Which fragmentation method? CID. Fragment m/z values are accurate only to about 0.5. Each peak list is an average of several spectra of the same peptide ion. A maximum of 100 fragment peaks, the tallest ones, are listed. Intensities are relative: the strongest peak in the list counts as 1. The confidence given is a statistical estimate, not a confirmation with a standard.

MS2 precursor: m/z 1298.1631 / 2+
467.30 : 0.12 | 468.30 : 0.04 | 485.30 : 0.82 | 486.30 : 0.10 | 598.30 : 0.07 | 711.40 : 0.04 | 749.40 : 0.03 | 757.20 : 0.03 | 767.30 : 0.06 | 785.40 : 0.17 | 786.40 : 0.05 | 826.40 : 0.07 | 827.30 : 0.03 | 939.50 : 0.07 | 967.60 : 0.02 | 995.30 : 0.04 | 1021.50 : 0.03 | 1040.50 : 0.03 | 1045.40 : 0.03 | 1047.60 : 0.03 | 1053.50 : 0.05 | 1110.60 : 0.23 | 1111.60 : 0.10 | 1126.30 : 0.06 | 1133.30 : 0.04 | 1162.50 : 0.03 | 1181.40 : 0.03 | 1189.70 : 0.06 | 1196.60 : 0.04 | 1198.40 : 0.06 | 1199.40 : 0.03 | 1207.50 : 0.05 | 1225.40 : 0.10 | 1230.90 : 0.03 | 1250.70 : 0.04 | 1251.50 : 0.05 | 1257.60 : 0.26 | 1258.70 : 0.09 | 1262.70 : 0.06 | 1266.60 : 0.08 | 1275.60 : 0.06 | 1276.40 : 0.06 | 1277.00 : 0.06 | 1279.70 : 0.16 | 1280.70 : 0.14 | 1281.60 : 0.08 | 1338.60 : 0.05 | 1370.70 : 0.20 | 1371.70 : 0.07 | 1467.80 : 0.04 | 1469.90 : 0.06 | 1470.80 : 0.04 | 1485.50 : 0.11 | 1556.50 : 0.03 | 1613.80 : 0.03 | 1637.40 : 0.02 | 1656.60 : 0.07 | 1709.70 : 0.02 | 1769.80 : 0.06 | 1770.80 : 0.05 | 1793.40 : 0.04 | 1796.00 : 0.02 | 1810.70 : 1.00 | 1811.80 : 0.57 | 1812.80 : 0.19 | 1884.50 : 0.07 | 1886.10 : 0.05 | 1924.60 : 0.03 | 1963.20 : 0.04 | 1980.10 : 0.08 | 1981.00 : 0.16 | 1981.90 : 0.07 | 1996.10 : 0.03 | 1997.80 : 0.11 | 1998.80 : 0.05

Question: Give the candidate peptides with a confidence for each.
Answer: AEALDDGLPEDVLFGNLDLLPPSGK, probability 99%

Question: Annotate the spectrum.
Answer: 1810.70 y17 | 485.30 y5 | 1811.80 y17 M+1 | 1257.60 y12 | 1110.60 y11 | 1370.70 y13 | 785.40 b8 | 1981.00 y19 | 467.30 y5-H2O | 1997.80 b19 | 1485.50 b14 | 1111.60 y11 M+1 | 1225.40 b12 | 486.30 y5 M+1 | 1258.70 y12 M+1 | 598.30 y6 | 826.40 y8 | 1981.90 y19 M+1 | 1371.70 y13 M+1 | 939.50 y9 | 1656.60 b16 | 767.30 b8-H2O | 1262.70 y24^2 | 1769.80 b17 | 1469.90 y14 | 1126.30 b11 | 786.40 b8 M+1 | 1207.50 b12-H2O | 1338.60 b13 | 1998.80 b19 M+1 | 1053.50 y10 | 1770.80 b17 M+1 | 711.40 y7 | 1467.80 b14-H2O | 1470.80 y14 M+1 | 1162.50 y22^2 | 757.20 a8 | 827.30 y8 M+1

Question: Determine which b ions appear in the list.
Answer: b8, b11, b12, b13, b14, b16, b17 and b19.

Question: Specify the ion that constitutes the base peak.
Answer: Ion: y17. m/z: 1810.70. Corresponds to the last 17 residues (PEDVLFGNLDLLPPSGK), charge 1+.

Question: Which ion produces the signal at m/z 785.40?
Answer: m/z 785.40 is due to b8, that is, the first 8 residues (AEALDDGL), charge 1+.

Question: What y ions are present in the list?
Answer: y5, y6, y7, y8, y9, y10, y11, y12, y13, y14, y17, y19, y22 and y24.